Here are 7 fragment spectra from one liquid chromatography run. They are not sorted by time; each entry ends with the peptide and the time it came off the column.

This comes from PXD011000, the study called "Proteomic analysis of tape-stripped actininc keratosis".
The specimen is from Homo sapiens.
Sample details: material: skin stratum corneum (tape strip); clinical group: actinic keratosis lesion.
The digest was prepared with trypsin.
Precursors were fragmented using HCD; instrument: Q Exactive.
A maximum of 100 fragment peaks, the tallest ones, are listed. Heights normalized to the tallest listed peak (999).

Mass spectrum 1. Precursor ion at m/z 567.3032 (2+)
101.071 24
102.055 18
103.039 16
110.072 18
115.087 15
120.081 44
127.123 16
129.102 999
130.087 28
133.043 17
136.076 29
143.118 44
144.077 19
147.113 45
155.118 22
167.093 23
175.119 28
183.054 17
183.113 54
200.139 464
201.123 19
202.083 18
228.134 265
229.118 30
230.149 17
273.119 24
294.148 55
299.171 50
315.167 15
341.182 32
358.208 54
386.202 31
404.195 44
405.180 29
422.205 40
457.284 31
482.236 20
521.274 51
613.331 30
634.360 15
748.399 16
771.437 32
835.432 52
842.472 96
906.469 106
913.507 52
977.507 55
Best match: (+57.02)-VAASNIVQM(+15.99)K [fairly high, 90%]
Peak annotations: 129.102: a1, 200.139: a2, 228.134: b2, 906.469: y8, 842.472: y8-CH4SO, 977.507: y9, 294.148: y2, 358.208: a4, 913.507: y9-CH4SO, 835.432: y7, 521.274: y4, 299.171: b3, 147.113: y1, 404.195: y3-H2O, 422.205: y3, 771.437: y7-CH4SO, 386.202: b4, 613.331: b6, 405.180: y3-NH3, 130.087: y1-NH3, 101.071: immonium Q, 273.119: internal-ASN, 482.236: b5-H2O, 202.083: internal-SN, 230.149: y2-CH4SO, 748.399: y6, 634.360: y5, 315.167: internal-SNI
Retention time: 56.8 min

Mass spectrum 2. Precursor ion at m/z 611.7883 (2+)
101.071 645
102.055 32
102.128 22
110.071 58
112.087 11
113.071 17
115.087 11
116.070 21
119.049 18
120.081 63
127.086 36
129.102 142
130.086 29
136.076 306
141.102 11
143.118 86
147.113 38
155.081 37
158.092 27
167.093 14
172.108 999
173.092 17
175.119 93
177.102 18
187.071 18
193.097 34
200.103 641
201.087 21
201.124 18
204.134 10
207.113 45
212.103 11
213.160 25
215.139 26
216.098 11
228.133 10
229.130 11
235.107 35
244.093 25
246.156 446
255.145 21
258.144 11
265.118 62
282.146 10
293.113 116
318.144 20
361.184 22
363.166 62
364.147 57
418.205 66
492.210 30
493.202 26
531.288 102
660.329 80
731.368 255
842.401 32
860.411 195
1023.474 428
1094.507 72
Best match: (+57.02)-AAYEAELGDAR [fairly high, 85%]
Peak annotations: 172.108: a2, 101.071: a1, 200.103: b2, 246.156: y2, 1023.474: y9, 136.076: immonium Y, 731.368: y7, 860.411: y8, 293.113: internal-YE, 531.288: y5, 175.119: y1, 660.329: y6, 1094.507: y10, 418.205: y4, 363.166: b3, 265.118: internal-YE-CO, 364.147: internal-AYE, 207.113: internal-AY-CO, 235.107: internal-AY, 102.055: immonium E, 842.401: y8-H2O, 492.210: b4, 158.092: y1-NH3, 244.093: internal-GDA, 361.184: y3, 201.087: internal-EA, 187.071: internal-DA, 173.092: internal-EA-CO, 229.130: y2-NH3, 112.087: immonium R-NH3
Retention time: 63.2 min

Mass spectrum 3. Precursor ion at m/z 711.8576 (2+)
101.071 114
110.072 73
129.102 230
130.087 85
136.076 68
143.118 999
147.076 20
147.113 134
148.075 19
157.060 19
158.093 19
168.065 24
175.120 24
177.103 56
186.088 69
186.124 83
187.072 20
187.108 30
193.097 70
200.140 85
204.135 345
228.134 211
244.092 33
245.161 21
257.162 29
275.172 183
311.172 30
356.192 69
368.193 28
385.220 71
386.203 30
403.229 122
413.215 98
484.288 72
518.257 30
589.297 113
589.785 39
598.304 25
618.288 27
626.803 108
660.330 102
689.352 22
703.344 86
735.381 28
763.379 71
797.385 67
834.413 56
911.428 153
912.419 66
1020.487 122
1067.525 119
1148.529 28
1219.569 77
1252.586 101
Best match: (+57.02)-LGQGVNHAADQAGK [fairly high, 90%]
Peak annotations: 143.118: a1, 204.135: y2, 129.102: y1-H2O, 228.134: b2, 275.172: y3, 911.428: y9, 147.113: y1, 403.229: y4, 1020.487: b10, 1067.525: y11, 101.071: immonium Q, 589.297: y6, 626.803: y13 2+, 660.330: y7, 1252.586: y13, 413.215: b4, 703.344: precursor-NH3 2+, 130.087: y1-NH3, 200.140: a2, 186.124: y2-H2O, 1219.569: b12, 110.072: immonium H, 385.220: y4-H2O, 763.379: b7, 186.088: internal-GQ, 356.192: b3, 797.385: y8, 834.413: b8, 589.785: y12-NH3 2+, 244.092: internal-DQ, 386.203: y4-NH3, 187.108: y2-NH3, 518.257: y5, 257.162: y3-H2O, 1148.529: b11, 618.288: y13-NH3 2+, 598.304: y12 2+, 187.072: internal-AD, 158.093: internal-GQ-CO
Retention time: 43.7 min

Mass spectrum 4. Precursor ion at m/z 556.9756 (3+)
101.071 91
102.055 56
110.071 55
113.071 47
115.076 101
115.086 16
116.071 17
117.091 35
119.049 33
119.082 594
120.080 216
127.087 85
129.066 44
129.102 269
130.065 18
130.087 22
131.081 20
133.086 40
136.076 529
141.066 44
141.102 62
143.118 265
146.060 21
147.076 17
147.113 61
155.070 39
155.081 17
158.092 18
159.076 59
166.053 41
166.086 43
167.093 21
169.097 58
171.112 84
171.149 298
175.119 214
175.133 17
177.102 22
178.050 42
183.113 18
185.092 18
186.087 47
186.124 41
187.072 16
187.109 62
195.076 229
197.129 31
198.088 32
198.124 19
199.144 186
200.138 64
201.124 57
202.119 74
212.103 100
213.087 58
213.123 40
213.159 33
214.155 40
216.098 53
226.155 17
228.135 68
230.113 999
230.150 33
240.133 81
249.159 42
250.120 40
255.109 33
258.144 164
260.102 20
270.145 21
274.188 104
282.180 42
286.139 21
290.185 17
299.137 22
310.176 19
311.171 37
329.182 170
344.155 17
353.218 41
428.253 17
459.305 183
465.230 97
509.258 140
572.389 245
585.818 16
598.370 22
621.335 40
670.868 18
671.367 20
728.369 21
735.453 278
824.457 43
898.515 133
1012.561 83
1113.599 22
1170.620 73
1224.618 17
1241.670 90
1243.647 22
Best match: TQVVAGTNYYIK(+57.02)VR [fairly high, 90%]
Peak annotations: 230.113: b2, 136.076: immonium Y, 171.149: internal-VV-CO, 735.453: y5, 143.118: internal-VA-CO, 572.389: y4, 175.119: y1, 199.144: internal-VV, 459.305: y3, 329.182: b3, 898.515: y6, 274.188: y2, 212.103: b2-H2O, 101.071: immonium Q, 1241.670: y10, 171.112: internal-VA, 1012.561: y7, 202.119: a2, 1170.620: y9, 228.135: internal-QV, 200.138: internal-QV-CO, 159.076: internal-GT, 213.087: b2-NH3, 216.098: internal-TN, 141.066: internal-GT-H2O, 129.066: internal-AG, 621.335: y10 2+, 311.171: b3-H2O, 198.088: internal-TN-H2O, 1113.599: y8, 671.367: y11 2+ isotope, 131.081: internal-GT-CO, 158.092: y1-NH3, 670.868: y11 2+, 344.155: internal-AGTN, 428.253: b4, 585.818: y9 2+
Retention time: 85.5 min

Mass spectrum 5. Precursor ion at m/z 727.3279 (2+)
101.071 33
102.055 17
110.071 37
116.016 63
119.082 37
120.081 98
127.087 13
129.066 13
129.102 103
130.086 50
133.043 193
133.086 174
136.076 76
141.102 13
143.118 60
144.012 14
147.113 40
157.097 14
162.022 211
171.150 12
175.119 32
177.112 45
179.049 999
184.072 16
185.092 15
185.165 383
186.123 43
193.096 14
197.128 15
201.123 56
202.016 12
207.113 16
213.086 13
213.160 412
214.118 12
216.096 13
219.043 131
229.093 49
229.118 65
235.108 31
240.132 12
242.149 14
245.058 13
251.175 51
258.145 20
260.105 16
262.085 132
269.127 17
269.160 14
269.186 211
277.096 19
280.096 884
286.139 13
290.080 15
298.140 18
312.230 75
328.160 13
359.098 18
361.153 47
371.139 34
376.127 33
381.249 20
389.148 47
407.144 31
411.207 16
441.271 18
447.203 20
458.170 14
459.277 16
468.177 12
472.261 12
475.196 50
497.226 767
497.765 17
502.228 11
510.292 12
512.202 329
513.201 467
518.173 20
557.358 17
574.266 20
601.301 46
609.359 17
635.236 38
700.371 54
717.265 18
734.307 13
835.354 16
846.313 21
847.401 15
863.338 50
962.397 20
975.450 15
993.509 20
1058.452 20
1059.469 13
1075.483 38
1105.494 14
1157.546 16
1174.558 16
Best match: LVVEC(+57.02)VM(+15.99)NNVTC(+57.02) [high, 99%]
Peak annotations: 179.049: y1, 280.096: y2, 213.160: b2, 185.165: a2, 133.043: immonium C(cam), 262.085: y2-H2O, 312.230: b3, 229.118: internal-VE, 201.123: internal-VT, 700.371: b6, 475.196: y4-H2O, 229.093: internal-NN, 389.148: internal-VEC(+57.02), 361.153: y3-H2O, 601.301: b5, 186.123: internal-NV-CO, 1075.483: b9, 371.139: internal-VEC(+57.02)-H2O, 376.127: internal-M(+15.99)NN, 407.144: internal-C(+57.02)VM(+15.99), 441.271: b4, 102.055: immonium E, 1174.558: b10, 260.105: internal-C(+57.02)V, 847.401: b7, 290.080: internal-EC(+57.02), 328.160: internal-NNV, 214.118: internal-NV
Retention time: 82.3 min

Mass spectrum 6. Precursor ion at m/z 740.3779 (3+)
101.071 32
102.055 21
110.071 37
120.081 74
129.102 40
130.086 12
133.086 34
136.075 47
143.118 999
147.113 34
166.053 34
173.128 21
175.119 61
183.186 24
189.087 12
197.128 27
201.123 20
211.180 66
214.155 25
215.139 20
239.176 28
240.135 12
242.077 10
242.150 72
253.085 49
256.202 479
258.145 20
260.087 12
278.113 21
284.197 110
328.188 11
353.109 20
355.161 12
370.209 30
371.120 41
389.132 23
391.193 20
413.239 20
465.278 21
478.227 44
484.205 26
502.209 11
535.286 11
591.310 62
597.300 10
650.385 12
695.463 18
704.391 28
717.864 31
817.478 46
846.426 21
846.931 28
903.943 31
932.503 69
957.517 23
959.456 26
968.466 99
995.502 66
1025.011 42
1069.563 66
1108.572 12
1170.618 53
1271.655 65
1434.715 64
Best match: (+57.02)-ILEDGSIYTTHDLILSSER [fairly high, 85%]
Peak annotations: 143.118: a1, 256.202: a2, 284.197: b2, 968.466: y17 2+, 932.503: y8, 1069.563: y9, 1271.655: y11, 1434.715: y12, 591.310: y5, 175.119: y1, 1170.618: y10, 136.075: immonium Y, 817.478: y7, 478.227: y4, 1025.011: y18 2+, 110.071: immonium H, 717.864: y12 2+, 903.943: y16 2+, 704.391: y6, 846.931: y15 2+ isotope, 959.456: y17-H2O 2+, 389.132: internal-EDGS, 846.426: y15 2+, 173.128: internal-SI-CO, 102.055: immonium E, 413.239: b3, 391.193: y3, 201.123: internal-SI, 258.145: internal-GSI, 260.087: internal-DGS, 240.135: internal-GSI-H2O, 535.286: y9 2+, 242.077: internal-DGS-H2O
Retention time: 109.4 min

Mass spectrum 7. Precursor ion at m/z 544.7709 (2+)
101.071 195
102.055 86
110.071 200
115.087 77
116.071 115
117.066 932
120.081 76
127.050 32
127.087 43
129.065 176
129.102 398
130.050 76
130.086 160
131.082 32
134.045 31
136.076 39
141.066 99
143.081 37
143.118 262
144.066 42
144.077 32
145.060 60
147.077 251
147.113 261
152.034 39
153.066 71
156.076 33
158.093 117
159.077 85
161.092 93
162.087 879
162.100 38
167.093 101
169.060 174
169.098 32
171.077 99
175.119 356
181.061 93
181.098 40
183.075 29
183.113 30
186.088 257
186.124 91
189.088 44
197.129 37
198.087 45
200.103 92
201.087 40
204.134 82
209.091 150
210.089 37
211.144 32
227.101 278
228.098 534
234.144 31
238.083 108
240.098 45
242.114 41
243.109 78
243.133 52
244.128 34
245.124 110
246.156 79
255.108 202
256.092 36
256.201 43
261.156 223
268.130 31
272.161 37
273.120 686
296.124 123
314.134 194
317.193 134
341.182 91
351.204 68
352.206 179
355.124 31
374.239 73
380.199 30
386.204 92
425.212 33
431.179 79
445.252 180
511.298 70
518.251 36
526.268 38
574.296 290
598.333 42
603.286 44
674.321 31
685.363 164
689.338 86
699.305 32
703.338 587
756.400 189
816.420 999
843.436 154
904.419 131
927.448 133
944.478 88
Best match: (+57.02)-SQLEEQAAR [fairly high, 90%]
Peak annotations: 816.420: y7, 117.066: a1, 273.120: b2, 703.338: y6, 175.119: y1, 574.296: y5, 255.108: b2-H2O, 101.071: immonium Q, 445.252: y4, 317.193: y3, 927.448: y8-NH3, 158.093: y1-NH3, 245.124: a2, 386.204: b3, 944.478: y8, 102.055: immonium E, 246.156: y2, 145.060: b1, 256.092: b2-NH3
Retention time: 42.6 min